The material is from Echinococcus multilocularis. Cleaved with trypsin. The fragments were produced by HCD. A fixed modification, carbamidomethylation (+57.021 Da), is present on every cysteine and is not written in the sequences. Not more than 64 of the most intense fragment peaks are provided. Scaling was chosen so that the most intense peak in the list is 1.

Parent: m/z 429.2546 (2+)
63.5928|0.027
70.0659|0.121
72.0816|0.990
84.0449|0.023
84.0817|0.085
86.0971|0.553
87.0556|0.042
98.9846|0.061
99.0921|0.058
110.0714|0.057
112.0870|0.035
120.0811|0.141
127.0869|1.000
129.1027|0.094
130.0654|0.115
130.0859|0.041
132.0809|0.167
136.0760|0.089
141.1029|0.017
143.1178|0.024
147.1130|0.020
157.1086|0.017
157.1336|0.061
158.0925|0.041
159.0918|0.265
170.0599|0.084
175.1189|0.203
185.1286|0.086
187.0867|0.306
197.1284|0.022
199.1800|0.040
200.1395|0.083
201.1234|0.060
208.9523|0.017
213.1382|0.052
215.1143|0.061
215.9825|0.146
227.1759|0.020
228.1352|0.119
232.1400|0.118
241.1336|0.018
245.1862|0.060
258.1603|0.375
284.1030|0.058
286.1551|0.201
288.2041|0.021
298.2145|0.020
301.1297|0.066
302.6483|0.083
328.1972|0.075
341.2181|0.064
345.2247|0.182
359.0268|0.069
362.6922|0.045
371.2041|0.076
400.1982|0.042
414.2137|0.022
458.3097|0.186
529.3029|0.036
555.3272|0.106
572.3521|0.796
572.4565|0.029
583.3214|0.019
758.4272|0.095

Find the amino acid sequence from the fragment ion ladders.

The precursor ion (m/z 429.2546, charge 2+) has a neutral mass of 856.495 Da.

y-ion ladder, read starting at the C-terminus, from H2O plus a proton (19.018):
y1 175.1189: +156.1011 = R
y2 232.1400: +57.0211 = G
y3 345.2247: +113.0847 = L/I
y4 458.3097: +113.0850 = L/I
y5 572.3521: +114.0424 = N
y6 758.4272: +186.0751 = W
End of the y ladder to MH+: 99.07 = V

b series read N-terminus first; origin at a proton (1.007):
b2 286.1551: +285.1478 = possibly E + R, or V + W
b3 400.1982: +114.0431 = N

The matching sequence is VWNLLGR, which has a calculated mass of 856.492 Da. The masses do not tell L from I, so that choice is not read from the ladders.

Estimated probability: 0.99
Annotated peaks: 72.08 imm. V; 86.10 imm. L/I; 87.06 imm. N; 112.09 imm. R-NH3; 157.11 y1-H2O; 158.09 y1-NH3; 159.09 imm. W; 175.12 y1; 199.18 internal LL-CO; 200.14 internal NL-CO; 215.11 y2-NH3; 227.18 internal LL; 228.14 internal NL; 232.14 y2; 258.16 a2; 286.16 b2; 301.13 internal WN; 328.20 y3-NH3; 341.22 internal NLL; 345.22 y3; 371.20 y6-NH3^2; 400.20 b3; 414.21 internal WNL; 458.31 y4; 555.33 y5-NH3; 572.35 y5; 758.43 y6